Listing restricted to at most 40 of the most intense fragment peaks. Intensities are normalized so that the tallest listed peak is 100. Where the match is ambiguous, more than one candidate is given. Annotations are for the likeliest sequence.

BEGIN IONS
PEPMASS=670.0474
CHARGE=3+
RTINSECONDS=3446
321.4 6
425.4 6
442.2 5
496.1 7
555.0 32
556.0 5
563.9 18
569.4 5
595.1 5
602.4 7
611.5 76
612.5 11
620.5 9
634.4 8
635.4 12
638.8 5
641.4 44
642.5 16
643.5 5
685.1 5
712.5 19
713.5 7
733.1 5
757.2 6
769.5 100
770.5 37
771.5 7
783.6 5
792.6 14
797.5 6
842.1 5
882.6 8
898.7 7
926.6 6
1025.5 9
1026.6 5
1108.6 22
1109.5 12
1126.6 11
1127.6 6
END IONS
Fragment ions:
769.5 → y9
611.5 → b12-H2O++ or b6
641.4 → y7
770.5 → y9 isotope
555.0 → b11-H2O++
1108.6 → b11-H2O
712.5 → y8
563.9 → b11++
642.5 → y7 isotope
792.6 → y17++
1109.5 → b11-H2O isotope
1126.6 → b11
620.5 → b12++
1025.5 → b10
882.6 → y10
898.7 → y19++
713.5 → y8 isotope
1127.6 → b11 isotope
321.4 → y7++
757.2 → y16++
797.5 → b8
926.6 → b9
425.4 → b4
842.1 → y18++
783.6 → y17-H2O++
1026.6 → b10 isotope
733.1 → b15++
Best match: VLLVAN[Deamidated]GEEVTIGAPVVAGAK, fairly high
Formula: C90H154N22O29
Monoisotopic mass: 2007.1252 Da
Precursor mass error: -2.4 ppm
Cleavages seen: 12 of 20
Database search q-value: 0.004
Organism: Pseudomonas putida
Residues whose order the peaks leave open: V1-L2, N6-E8, V16-K21

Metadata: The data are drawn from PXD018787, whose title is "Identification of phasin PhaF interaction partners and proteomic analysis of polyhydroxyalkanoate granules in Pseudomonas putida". The biological source of the sample is Pseudomonas putida KT2440. Sample conditions: strain: KT2440; material: PHA granules; medium: M63 nitrogen-limited minimal medium with 15 mM sodium octanoate; time: 24 hours; extract: sucrose gradient granule isolation. Digestion was done with trypsin. Instrument used: LTQ Orbitrap Velos. Fragmentation used: CID. Fragment m/z values are accurate only to about 0.5.